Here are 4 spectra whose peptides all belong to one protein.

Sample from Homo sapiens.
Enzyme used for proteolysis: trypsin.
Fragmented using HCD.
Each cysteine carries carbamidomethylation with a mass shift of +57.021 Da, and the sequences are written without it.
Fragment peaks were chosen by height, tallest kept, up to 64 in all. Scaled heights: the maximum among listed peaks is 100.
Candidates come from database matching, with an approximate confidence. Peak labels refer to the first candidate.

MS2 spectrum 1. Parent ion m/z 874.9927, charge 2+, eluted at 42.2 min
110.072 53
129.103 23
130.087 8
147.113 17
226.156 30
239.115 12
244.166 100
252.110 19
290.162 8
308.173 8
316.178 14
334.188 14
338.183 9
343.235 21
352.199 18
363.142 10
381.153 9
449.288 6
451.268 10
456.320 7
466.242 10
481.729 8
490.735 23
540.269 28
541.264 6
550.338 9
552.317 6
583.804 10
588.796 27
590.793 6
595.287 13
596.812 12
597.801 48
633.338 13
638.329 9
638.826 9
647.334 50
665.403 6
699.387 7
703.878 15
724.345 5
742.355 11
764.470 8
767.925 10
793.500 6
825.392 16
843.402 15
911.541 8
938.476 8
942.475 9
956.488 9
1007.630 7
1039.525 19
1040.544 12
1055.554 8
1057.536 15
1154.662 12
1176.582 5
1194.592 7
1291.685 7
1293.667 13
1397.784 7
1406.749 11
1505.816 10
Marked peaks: y2 at 244.166, immonium H at 110.072, b11(2+) at 647.334, b10(2+) at 597.801, y2-18 at 226.156, b10-18(2+) at 588.796, y1-18 at 129.103, y3 at 343.235, int. HN at 252.110, b9-18 at 1039.525, b3 at 352.199, y1 at 147.113, b7-18 at 825.392, b7 at 843.402, b12(2+) at 703.878, b9 at 1057.536, b3-18 at 334.188, b5 at 595.287, b11 at 1293.667, int. TH at 239.115, b6 at 742.355, b12 at 1406.749, int. HNE-18 at 363.142, b13 at 1505.816, y13(2+) at 767.925, int. ITHV at 451.268, b4 at 466.242, b11-17(2+) at 638.826, int. HNE at 381.153, int. THV at 338.183, b8 at 956.488, b11-18(2+) at 638.329, y1-17 at 130.087, b8-18 at 938.476, y12 at 1397.784, b10 at 1194.592, y4 at 456.320, y9 at 1007.630, y7 at 793.500, int. HVIV at 449.288, b6-18 at 724.345, b10-18 at 1176.582
Peptide matches:
1. LTHNEFTITHVIVPK	0.99

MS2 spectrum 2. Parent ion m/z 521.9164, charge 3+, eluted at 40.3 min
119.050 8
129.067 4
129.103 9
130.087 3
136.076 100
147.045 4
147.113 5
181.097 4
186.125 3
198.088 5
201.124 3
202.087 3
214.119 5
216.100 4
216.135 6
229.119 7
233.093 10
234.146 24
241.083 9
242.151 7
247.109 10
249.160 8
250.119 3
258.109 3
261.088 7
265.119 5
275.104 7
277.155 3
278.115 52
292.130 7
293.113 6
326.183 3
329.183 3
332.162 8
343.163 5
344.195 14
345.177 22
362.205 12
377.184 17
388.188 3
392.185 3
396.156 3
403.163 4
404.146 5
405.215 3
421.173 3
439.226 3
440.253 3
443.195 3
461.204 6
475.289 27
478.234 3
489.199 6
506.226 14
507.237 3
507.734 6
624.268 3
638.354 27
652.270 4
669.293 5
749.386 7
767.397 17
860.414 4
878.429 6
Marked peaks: immonium Y at 136.076, b2 at 278.115, y4 at 475.289, y5 at 638.354, y2 at 234.146, y3-17 at 345.177, y6 at 767.397, b3 at 377.184, y3-18 at 344.195, b4 at 506.226, y3 at 362.205, y1-18 at 129.103, int. YL-28 at 249.160, int. EY-18 at 275.104, y6-18 at 749.386, b2-17 at 261.088, int. LQ at 242.151, int. VE at 229.119, int. YQ at 292.130, y7-17 at 878.429, b4-17 at 489.199, int. EY at 293.113, y2-18 at 216.135, int. QS-18 at 198.088, int. NVE at 343.163, int. NV at 214.119, y1 at 147.113, b5 at 669.293, int. EY-28 at 265.119, int. EYQ-18 at 403.163, int. QS at 216.100, b5-17 at 652.270, y1-17 at 130.087, int. NV-28 at 186.125, int. VE-28 at 201.124, int. YLQ at 405.215, int. EYQ at 421.173, int. YL at 277.155, y7-18(2+) at 439.226, a4 at 478.234, int. LQS at 329.183, int. QE at 258.109, a2 at 250.119, int. VEY at 392.185
Peptide matches:
1. YNVEYQEYLQSK	0.99

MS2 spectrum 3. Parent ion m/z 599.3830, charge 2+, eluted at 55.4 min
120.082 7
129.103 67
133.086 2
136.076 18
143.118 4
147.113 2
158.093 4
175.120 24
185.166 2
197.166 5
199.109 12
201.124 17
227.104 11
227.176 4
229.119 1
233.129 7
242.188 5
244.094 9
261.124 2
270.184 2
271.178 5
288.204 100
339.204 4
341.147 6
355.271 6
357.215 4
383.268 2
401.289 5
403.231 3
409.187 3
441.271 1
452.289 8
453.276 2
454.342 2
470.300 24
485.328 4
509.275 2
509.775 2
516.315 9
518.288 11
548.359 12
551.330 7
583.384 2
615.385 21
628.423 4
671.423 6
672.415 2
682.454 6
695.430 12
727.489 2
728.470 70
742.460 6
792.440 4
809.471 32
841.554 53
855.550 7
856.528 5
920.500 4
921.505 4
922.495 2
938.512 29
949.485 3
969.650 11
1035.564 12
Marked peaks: y2 at 288.204, y6 at 728.470, y7 at 841.554, y1 at 175.120, b4 at 470.300, y5 at 615.385, a2 at 201.124, y8 at 969.650, y4 at 516.315, b4-18 at 452.289, int. IKI at 355.271, b6 at 682.454, int. IK at 242.188, y2-17 at 271.178, y8(2+) at 485.328, b3 at 357.215, b3-18 at 339.204, y1-17 at 158.093, int. II at 227.176, y3 at 403.231, b4-17 at 453.276, b5 at 583.384, int. KIIV at 454.342, int. IVLD at 441.271, b2 at 229.119
Peptide matches:
1. DIKIIVLDLR	0.99

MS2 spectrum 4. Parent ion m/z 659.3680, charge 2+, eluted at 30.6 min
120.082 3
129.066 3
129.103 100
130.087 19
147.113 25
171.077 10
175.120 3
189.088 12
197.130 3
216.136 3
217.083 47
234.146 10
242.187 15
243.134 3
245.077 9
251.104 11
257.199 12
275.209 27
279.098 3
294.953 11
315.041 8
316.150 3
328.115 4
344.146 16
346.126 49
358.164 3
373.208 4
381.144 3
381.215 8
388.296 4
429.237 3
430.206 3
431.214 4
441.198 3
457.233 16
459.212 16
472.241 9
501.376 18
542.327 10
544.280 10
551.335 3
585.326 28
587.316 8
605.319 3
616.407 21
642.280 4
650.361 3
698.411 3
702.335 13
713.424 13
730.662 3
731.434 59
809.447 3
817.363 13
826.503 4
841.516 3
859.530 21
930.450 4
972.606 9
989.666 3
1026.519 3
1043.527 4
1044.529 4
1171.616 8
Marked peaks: y1-18 at 129.103, y6 at 731.434, b3 at 346.126, b2 at 217.083, y2 at 275.209, y1 at 147.113, y5 at 616.407, y7 at 859.530, y1-17 at 130.087, y4 at 501.376, int. N(+0.98)DLL at 457.233, int. N(+0.98)DL at 344.146, b4 at 459.212, int. LK at 242.187, b7 at 817.363, b6 at 702.335, y6-18 at 713.424, a2 at 189.088, y2-18 at 257.199, y9-18(2+) at 542.327, int. DE at 245.077, y8 at 972.606, int. LKN(+0.98)D at 472.241, b10 at 1171.616, b9 isotope at 1044.529, b9 at 1043.527, a4 at 431.214, y3 at 388.296, b8 at 930.450, b3-18 at 328.115, b4-18 at 441.198, y9(2+) at 551.335, p-18(2+) at 650.361, int. DEL at 358.164, int. EL at 243.134, y7-18 at 841.516
Peptide matches:
1. TDELKN(+0.98)DLLKK	0.99

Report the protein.
AMSH-like protease (STAMBPL1, Q96FJ0).

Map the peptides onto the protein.
TDELKNDLLKK (118-128), YNVEYQEYLQSK (129-140), LTHNEFTITHVIVPK (301-315), DIKIIVLDLR (427-436).

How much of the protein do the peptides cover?
covered=48; length=436 residues; coverage=11%